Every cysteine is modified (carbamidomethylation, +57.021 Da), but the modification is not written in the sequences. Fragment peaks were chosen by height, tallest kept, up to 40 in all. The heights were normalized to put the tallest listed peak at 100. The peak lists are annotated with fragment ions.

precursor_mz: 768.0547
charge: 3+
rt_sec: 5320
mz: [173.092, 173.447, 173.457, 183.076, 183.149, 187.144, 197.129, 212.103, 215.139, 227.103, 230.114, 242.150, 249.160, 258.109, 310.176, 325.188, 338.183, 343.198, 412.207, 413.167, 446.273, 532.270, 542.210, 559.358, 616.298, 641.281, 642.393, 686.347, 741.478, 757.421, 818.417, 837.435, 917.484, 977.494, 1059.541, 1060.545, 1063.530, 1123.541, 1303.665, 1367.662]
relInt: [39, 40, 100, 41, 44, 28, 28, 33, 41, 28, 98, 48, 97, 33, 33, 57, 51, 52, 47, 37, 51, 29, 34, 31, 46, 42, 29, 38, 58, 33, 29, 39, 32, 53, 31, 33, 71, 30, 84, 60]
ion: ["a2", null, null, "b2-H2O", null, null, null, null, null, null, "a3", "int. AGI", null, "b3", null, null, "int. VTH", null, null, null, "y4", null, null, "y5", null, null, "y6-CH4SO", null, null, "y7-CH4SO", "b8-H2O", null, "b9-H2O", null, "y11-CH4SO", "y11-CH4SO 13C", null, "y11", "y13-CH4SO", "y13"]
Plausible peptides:
1. EAGIQVTHVPFGGSTDM[Oxidation]ISALR: 60%
Observed mass: 2301.142 Da

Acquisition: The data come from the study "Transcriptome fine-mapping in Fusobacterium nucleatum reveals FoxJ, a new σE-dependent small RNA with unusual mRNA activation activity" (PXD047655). Species sampled: Fusobacterium nucleatum subsp. nucleatum ATCC 23726. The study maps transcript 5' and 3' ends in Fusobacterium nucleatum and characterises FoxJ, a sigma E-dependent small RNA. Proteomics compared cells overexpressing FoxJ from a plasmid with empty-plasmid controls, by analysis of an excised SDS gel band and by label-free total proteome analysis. Sample conditions: strain: ATCC 23726; material: cells; genome: NZ_CP028109.1. The protease used was trypsin. Spectra were recorded on Orbitrap Fusion using HCD fragmentation.